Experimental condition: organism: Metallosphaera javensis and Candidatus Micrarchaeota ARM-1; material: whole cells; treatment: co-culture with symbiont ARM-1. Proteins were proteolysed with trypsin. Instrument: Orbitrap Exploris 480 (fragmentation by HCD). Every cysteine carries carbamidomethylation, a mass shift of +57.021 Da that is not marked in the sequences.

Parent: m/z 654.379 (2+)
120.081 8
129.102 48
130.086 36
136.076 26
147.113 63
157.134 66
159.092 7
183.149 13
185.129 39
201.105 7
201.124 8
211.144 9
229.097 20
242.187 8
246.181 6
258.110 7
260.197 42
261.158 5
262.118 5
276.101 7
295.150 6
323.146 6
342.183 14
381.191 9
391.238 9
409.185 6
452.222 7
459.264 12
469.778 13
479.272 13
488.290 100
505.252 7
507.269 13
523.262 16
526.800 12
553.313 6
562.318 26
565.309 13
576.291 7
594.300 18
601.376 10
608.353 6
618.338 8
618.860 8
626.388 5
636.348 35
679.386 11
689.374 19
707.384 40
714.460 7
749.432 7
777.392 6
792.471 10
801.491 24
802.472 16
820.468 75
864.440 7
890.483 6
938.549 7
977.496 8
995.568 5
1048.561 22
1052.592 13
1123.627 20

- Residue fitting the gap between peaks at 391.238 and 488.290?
  The gap equals 97.052 and corresponds to proline (P), which has a residue mass of 97.053.

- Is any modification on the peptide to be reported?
  No.

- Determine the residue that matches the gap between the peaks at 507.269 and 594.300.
  The residue matching the gap of 87.031 is serine (S), residue mass 87.032.

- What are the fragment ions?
  488.29 = y4; 820.47 = b9; 157.13 = a2; 147.11 = y1; 129.10 = y1-H2O; 260.20 = y2; 707.38 = b8; 185.13 = b2; 130.09 = y1-NH3; 562.32 = y11++; 801.49 = y7; 1048.56 = b11; 1123.63 = y11; 689.37 = b8-H2O; 594.30 = b7; 342.18 = internal-IPM; 183.15 = internal-IP-CO; 507.27 = b6; 469.78 = y8++; 479.27 = a6; 1052.59 = y10; 526.80 = y10++; 459.26 = b10++; 679.39 = a8; 601.38 = y5; 792.47 = a9; 391.24 = y3; 211.14 = internal-IP; 201.12 = internal-SL; 618.86 = y12++; 242.19 = y2-H2O; 938.55 = y8; 714.46 = y6; 576.29 = b7-H2O; 553.31 = y11-H2O++; 323.15 = internal-AGGH; 995.57 = y9

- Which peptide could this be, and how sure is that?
  ALAGGHSLIPMLK
Certainty: 99%
Other possibilities: none found

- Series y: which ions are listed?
  y1, y2, y3, y4, y5, y6, y7, y8, y9, y10, y11 and y12.